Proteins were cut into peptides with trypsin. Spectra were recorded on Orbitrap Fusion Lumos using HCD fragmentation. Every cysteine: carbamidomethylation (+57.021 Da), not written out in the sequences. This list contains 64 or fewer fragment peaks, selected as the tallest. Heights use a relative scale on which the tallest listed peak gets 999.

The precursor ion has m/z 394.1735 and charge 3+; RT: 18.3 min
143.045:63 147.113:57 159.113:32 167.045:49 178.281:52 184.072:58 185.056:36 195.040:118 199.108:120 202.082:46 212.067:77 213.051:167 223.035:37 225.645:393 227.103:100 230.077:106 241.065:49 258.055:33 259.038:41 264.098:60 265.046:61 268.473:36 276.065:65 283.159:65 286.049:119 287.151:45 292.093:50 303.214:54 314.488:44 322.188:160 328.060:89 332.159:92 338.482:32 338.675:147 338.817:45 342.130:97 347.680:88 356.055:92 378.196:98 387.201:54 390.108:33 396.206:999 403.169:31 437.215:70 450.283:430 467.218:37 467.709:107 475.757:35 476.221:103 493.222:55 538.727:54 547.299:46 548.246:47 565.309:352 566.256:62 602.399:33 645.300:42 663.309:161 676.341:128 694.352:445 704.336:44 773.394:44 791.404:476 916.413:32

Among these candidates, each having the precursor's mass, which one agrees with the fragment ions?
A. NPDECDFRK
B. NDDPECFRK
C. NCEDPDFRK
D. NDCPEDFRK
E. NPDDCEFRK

D, peptide NDCPEDFRK. How many b and y ions does each candidate match? 6 for A, 6 for B, 6 for C, 13 for D and 4 for E.

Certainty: 99%
Marked peaks: 147.113 [y1]; 199.108 [int(PE-CO)]; 202.082 [a2]; 212.067 [b2-H2O]; 213.051 [b2-NH3]; 225.645 [y3²⁺]; 227.103 [int(PE)]; 230.077 [b2]; 276.065 [int(DC)]; 283.159 [y4²⁺]; 303.214 [y2]; 338.675 [y5-H2O²⁺]; 342.130 [int(PED)]; 347.680 [y5²⁺]; 387.201 [y6-H2O²⁺]; 390.108 [b3]; 396.206 [y6²⁺]; 450.283 [y3]; 467.218 [y7-H2O²⁺]; 467.709 [y7-NH3²⁺]; 476.221 [y7²⁺]; 547.299 [y4-H2O]; 548.246 [int(EDFR)]; 565.309 [y4]; 645.300 [int(PEDFR)]; 676.341 [y5-H2O]; 694.352 [y5]; 773.394 [y6-H2O]; 791.404 [y6]